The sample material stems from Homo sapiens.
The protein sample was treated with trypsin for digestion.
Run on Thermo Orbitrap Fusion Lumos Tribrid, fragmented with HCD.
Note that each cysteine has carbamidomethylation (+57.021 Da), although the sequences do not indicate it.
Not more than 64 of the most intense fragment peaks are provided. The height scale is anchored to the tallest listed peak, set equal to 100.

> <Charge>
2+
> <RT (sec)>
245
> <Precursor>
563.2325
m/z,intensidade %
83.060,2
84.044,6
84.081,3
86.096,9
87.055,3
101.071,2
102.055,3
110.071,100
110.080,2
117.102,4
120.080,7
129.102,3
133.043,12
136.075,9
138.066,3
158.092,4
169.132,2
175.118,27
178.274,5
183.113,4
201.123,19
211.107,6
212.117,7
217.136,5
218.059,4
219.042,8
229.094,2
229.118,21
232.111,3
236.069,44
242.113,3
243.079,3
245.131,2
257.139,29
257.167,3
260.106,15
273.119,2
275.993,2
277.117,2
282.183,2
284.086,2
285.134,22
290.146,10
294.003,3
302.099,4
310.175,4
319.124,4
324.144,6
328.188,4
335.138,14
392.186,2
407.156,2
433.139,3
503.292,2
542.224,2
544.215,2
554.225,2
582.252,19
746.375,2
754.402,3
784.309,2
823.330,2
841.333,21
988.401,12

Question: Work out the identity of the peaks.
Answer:
- y1 +R, 175.118
- y2 +D, 290.146
- y4 +YE, 582.252
- y6 +SD, 784.309
- y7 +G, 841.333
- y8 +F, 988.401
- b2 +HF, 285.134
- b5 +GSD, 544.215
- y1-NH3, 158.092
- y2-NH3, 273.119
- b3-H2O, 324.144
- a2, 257.139
- parent-H2O^2, 554.225
- internal FGSD, 407.156
- imm(E-H2O), 84.044
- imm(E), 102.055
- imm(H), 110.071
- imm(F), 120.080
- imm(Y), 136.075

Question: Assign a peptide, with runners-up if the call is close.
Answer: HFGSDYEDR (confidence 99%)

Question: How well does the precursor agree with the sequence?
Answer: The calculated m/z is 563.2334, so the error is -1.6 ppm.

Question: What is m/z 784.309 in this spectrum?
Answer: Ion: y6. m/z: 784.309. Corresponds to the last 6 residues (SDYEDR), charge 1+.

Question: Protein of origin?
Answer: Major prion protein (PRNP, P04156), residues 140 to 148.

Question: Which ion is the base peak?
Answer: The m/z 110.071 peak is imm(H), meaning the immonium ion of histidine.